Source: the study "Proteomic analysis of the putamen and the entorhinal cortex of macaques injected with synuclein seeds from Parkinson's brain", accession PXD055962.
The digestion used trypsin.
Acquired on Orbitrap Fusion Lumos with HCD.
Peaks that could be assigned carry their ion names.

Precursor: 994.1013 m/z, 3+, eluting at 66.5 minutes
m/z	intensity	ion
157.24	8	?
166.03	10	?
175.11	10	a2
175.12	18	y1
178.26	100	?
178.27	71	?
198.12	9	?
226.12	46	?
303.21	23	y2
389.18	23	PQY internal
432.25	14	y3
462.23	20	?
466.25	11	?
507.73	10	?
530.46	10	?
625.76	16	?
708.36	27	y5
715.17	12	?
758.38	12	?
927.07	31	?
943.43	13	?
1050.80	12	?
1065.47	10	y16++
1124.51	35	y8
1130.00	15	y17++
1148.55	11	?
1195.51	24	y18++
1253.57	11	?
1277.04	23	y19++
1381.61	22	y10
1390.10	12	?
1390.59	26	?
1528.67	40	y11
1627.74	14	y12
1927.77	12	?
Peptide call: TTPQYMENMEQVFEQC[Carbamidomethyl]QQFEEKR
Confidence in the match: secure, 99%
Modifications: carbamidomethylation on C16; Calculated mass: 2979.2837 Da; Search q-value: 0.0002; From protein: Protein kinase C and casein kinase substrate in neurons protein 1 (PACSIN1, A0A096NHL6); Protein positions: 219-241; Measured neutral mass: 2979.282 Da; Residues the ladder does not order: T1-Q4, N8-Q11, E14-Q15, C16-Q18, F19-E20